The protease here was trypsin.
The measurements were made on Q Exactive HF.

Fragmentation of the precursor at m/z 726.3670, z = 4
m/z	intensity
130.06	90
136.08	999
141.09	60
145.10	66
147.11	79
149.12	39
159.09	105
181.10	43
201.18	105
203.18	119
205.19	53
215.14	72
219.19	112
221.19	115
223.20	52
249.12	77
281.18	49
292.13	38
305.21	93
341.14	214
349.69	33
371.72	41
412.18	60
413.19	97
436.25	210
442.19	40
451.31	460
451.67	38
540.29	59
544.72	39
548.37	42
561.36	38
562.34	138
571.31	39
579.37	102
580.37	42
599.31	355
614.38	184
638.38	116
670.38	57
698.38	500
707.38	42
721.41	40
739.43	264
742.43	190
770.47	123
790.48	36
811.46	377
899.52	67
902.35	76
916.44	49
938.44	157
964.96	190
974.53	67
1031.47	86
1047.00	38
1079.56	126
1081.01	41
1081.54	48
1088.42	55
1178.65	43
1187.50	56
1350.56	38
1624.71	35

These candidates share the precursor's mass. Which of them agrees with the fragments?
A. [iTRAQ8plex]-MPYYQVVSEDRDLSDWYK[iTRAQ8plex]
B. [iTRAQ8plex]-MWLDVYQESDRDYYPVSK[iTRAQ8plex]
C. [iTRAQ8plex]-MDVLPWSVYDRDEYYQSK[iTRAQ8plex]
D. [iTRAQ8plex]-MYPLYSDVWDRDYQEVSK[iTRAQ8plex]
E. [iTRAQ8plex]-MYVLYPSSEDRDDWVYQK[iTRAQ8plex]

E, [iTRAQ8plex]-MYVLYPSSEDRDDWVYQK[iTRAQ8plex]. Match counts for b and y ions: 3 for A, 2 for B, 2 for C, 3 for D and 15 for E.

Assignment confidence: 0.99
Fragment assignments:
imm(Y) 136.08
imm(W) 159.09
internal YQ 292.13
y3++ 371.72
b1 436.25
y1 451.31
y2-H2O 561.36
y2-NH3 562.34
a2 571.31
y2 579.37
b2 599.31
a3 670.38
b3 698.38
y8++ 707.38
y3 742.43
b4 811.46
y12++ 916.44
b13++ 938.44
y13++ 964.96
b5 974.53
b14++ 1031.47
b15++ 1081.01